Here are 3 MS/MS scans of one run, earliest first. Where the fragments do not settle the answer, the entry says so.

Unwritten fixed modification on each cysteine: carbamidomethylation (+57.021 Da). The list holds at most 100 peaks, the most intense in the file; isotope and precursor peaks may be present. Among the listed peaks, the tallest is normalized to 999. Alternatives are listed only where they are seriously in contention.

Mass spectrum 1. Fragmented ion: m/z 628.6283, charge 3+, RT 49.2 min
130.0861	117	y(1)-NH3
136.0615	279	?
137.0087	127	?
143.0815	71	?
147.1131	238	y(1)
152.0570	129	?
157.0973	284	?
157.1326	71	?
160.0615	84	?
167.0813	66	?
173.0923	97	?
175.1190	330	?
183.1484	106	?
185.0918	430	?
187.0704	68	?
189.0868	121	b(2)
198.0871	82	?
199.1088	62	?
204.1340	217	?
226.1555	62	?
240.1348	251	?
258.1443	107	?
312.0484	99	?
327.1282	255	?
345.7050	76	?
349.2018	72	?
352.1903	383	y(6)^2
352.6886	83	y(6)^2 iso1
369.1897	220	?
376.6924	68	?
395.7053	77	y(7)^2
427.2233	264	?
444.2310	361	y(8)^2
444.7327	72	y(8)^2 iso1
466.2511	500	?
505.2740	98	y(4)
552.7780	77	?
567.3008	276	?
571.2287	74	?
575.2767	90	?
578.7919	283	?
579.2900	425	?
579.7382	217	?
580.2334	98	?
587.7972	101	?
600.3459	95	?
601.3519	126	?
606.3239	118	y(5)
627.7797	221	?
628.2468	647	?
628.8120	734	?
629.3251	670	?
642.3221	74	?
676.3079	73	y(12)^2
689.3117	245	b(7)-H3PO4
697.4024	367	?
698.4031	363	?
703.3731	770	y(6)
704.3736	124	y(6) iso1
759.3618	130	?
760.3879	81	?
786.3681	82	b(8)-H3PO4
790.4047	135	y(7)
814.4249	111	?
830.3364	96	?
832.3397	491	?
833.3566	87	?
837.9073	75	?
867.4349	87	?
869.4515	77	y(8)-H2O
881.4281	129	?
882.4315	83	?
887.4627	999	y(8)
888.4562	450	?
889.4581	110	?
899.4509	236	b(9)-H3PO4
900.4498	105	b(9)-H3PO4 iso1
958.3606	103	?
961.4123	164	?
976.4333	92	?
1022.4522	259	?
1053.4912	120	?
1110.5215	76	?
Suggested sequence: TSSKESS[Phospho]PIPSPTSDRK
Confidence in the match: 65%
Next best: TSSKES[Phospho]SPIPSPTSDRK 20%; TSS[Phospho]KESSPIPSPTSDRK 10%
Positional isomers that this scan does not fully resolve.

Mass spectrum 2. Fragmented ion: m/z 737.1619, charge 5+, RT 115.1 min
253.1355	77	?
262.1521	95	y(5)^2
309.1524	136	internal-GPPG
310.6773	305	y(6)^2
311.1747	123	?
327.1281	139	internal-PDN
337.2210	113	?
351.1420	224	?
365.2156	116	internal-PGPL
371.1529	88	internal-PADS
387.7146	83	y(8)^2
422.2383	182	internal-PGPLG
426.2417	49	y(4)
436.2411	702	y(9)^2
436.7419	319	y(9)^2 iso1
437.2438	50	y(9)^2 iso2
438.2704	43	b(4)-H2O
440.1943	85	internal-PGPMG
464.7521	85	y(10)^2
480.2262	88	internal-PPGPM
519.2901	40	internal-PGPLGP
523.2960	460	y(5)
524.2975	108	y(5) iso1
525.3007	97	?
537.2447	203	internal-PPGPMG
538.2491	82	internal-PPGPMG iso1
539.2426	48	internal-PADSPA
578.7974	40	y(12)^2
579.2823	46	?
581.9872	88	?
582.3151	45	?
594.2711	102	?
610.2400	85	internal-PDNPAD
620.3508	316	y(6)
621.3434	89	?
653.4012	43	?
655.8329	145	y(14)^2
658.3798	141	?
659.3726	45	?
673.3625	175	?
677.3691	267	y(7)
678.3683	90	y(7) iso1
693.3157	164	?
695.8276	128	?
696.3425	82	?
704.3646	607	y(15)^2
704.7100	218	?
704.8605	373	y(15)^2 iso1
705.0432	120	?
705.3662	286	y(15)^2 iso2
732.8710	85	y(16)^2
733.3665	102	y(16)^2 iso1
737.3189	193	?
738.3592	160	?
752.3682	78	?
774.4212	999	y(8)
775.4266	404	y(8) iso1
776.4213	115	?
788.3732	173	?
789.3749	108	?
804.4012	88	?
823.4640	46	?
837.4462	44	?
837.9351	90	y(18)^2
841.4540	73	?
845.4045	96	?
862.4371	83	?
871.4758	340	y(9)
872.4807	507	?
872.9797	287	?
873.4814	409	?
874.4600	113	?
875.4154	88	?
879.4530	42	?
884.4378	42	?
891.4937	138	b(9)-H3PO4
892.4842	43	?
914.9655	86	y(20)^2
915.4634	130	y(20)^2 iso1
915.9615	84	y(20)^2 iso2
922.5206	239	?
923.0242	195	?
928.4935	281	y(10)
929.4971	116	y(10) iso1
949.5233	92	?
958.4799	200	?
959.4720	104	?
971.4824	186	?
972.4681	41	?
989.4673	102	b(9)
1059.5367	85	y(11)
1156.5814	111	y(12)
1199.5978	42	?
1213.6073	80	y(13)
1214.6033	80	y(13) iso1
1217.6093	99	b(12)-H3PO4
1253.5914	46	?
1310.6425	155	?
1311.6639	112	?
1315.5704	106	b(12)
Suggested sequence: EKVVS[Phospho]PPATPDNPADSPAPGPLGPPGPMGPPGPPGPPR
Confidence in the match: 80%
Next best: EKVVSPPAT[Phospho]PDNPADSPAPGPLGPPGPMGPPGPPGPPR 10%
Positional isomers that this scan does not fully resolve.

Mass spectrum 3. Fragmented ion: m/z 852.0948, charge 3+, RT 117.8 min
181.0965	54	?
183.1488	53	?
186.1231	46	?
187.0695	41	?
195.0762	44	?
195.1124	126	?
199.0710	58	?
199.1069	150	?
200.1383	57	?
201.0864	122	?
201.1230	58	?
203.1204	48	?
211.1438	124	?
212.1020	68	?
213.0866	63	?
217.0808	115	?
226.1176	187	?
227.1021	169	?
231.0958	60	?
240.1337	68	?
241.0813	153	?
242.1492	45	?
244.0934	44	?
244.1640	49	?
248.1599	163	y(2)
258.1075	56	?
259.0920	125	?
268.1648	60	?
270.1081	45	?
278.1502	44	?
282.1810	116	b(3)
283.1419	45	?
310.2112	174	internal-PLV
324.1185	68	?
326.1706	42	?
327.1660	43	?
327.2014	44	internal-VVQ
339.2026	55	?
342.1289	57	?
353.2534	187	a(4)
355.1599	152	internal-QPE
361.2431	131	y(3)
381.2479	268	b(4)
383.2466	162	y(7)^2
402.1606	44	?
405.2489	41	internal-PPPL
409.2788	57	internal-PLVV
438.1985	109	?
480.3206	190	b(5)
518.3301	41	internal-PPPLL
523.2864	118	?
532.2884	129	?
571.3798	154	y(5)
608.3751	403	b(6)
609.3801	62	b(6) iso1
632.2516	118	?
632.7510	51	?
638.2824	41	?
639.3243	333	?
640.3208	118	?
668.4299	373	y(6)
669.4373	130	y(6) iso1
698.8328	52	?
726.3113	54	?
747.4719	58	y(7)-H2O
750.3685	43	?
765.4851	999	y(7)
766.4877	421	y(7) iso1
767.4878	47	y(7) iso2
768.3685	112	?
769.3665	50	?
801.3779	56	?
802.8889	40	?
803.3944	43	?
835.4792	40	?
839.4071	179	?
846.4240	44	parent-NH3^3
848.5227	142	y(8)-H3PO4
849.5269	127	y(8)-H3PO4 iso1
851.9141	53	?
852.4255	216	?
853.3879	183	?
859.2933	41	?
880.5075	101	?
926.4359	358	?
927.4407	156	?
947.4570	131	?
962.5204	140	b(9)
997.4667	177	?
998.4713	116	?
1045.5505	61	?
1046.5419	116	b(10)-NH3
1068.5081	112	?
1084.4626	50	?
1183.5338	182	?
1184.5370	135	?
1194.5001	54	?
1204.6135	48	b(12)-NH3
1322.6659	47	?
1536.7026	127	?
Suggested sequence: APLVVQPEQTASEEET[Phospho]PPPLLTK
Confidence in the match: 95%
Next best: APLVVQPEQTAS[Phospho]EEETPPPLLTK 5%
Positional isomers that this scan does not fully resolve.
Calculated mass: 2553.2615 Da
Matched intensity: 43%
Bond coverage: 10 of 22
Order not shown by the fragments: A1-L3, P7-Q9, T10-T16, P19-L20, T22-K23

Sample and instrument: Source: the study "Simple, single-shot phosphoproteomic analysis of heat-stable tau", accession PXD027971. Organisms in this study: Macaca mulatta and Rattus norvegicus. Cleaved with trypsin. Instrument = Q Exactive.